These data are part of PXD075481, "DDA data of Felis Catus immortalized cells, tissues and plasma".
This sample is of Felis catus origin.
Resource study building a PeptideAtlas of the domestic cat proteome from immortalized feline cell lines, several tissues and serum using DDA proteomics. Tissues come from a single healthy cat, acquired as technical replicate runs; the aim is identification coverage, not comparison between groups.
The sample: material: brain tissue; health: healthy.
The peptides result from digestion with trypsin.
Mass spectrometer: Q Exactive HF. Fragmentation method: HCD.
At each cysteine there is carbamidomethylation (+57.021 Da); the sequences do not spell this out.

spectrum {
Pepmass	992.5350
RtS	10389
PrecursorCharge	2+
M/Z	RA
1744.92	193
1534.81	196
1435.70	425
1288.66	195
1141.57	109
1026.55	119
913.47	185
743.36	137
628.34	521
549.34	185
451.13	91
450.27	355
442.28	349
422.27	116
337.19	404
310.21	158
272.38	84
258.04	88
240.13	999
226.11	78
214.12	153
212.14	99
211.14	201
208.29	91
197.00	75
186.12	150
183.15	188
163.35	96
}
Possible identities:
1) [+26.0157]-VNPIVFFDIAVDGEPLGR [probable, 90%]
Mods: an acetaldehyde adduct on the N-terminus | Precursor error: +4.5 ppm | Intensity explained: 82% | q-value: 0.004 | Measured neutral mass: 1983.055 Da | Stretches of unproven order: V1-N2, A10-V11, G13-E14, P15-R18
Annotation: 183.15 = int(PI-CO); 211.14 = int(PI); 212.14 = a2+; 240.13 = b2+; 310.21 = int(PIV); 337.19 = b3+; 422.27 = a4+; 442.28 = y4+; 450.27 = b4+; 549.34 = b5+; 628.34 = y6+; 743.36 = y7+; 913.47 = y9+; 1026.55 = y10+; 1141.57 = y11+; 1288.66 = y12+; 1435.70 = y13+; 1744.92 = y16+